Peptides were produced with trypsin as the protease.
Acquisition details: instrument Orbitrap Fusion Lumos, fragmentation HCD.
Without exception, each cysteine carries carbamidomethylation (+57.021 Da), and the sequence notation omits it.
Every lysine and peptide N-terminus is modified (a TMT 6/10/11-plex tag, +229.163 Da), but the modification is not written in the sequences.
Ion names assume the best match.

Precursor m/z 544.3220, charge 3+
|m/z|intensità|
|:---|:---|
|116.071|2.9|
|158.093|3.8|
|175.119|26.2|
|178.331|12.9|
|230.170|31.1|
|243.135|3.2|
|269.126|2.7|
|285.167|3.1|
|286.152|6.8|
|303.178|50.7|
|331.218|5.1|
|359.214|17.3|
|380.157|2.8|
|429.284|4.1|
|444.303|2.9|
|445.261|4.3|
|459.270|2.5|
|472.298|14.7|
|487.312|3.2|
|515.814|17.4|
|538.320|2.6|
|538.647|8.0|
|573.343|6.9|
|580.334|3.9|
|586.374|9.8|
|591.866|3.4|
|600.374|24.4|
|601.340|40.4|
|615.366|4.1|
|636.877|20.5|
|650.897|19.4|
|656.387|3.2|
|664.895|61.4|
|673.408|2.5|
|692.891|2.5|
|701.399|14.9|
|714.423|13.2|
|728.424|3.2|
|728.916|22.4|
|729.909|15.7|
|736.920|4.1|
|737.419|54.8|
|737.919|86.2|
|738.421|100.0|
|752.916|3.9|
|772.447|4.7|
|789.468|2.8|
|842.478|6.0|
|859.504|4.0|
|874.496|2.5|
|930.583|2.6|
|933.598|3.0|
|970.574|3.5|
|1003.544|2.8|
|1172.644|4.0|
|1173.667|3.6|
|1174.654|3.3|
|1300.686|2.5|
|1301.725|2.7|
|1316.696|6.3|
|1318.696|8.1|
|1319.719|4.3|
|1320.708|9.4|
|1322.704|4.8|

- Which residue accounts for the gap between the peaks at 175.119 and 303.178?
  For a gap of 128.059, the match is glutamine (Q), with residue mass 128.059.

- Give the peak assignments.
  b7(2+) = 664.895 | y2 = 303.178 | b3 = 601.340 | cleaved tag = 230.170 | y1 = 175.119 | b6(2+) = 600.374 | y8(2+) = 636.877 | y6(2+) = 515.814 | b1 = 359.214 | b2 = 472.298 | b4 = 714.423 | parent-NH3(3+) = 538.647 | a3 = 573.343 | y2-NH3 = 286.152 | b5 = 842.478 | a1 = 331.218 | y4-NH3 = 772.447 | internal QKE = 615.366 | y7(2+) = 580.334 | y1-NH3 = 158.093 | b6-NH3(2+) = 591.866 | internal LE = 243.135 | b7-NH3(2+) = 656.387 | y2-H2O = 285.167 | a2 = 444.303 | parent-H2O(3+) = 538.320 | y5(2+) = 459.270

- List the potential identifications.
  ELELQKEQR (99%)

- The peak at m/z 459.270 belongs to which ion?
  m/z: 459.270 | Ion: y5(2+) | Description: the last 5 residues (QKEQR), charge 2+

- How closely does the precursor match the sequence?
  The m/z calculates to 544.3225, so the error is -0.9 ppm.

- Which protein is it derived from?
  Spectrin alpha chain, non-erythrocytic 1 (SPTAN1, Q13813), residues 2190 to 2198.